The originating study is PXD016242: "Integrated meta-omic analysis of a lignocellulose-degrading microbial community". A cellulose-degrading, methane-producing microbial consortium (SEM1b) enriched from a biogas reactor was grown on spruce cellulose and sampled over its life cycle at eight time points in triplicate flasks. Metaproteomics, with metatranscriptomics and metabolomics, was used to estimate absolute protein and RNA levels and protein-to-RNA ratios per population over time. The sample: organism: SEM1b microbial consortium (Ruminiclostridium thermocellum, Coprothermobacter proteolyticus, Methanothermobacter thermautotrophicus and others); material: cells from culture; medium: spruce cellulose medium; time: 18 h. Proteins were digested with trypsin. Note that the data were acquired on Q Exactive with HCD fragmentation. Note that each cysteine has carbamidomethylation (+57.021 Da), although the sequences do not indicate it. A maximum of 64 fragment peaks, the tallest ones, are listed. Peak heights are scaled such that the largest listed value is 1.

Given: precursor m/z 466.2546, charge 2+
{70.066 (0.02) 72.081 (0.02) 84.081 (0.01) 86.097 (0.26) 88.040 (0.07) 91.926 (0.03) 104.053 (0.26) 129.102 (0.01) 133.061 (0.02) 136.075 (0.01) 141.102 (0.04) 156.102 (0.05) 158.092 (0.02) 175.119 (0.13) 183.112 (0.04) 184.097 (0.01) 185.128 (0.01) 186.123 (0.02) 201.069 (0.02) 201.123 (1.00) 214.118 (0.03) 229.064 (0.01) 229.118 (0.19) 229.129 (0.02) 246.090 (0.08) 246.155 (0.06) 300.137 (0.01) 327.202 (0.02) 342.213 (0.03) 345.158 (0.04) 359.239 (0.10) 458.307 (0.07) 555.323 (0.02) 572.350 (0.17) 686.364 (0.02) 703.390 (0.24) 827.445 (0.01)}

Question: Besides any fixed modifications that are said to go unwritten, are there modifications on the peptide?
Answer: No reportable modification.

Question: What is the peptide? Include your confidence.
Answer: DIMNVLAR - 0.99

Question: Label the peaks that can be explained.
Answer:
mz,ion
72.081,immonium V
86.097,immonium L/I
88.040,a1
104.053,immonium M
158.092,y1-NH3
175.119,y1
185.128,internal LA
186.123,internal NV-CO
201.123,a2
214.118,internal NV
229.118,b2
229.129,y2-NH3
246.090,internal MN
246.155,y2
327.202,internal NVL
342.213,y3-NH3
345.158,internal MNV
359.239,y3
458.307,y4
555.323,y5-NH3
572.350,y5
703.390,y6

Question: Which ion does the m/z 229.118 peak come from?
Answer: m/z 229.118 corresponds to b2, i.e. the first 2 residues (DI), charge 1+.

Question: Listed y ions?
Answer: y1, y2, y3, y4, y5 and y6.

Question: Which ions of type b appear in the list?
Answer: b2.

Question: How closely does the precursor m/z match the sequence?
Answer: Theoretical m/z = 466.2551, thus error = -1.1 ppm.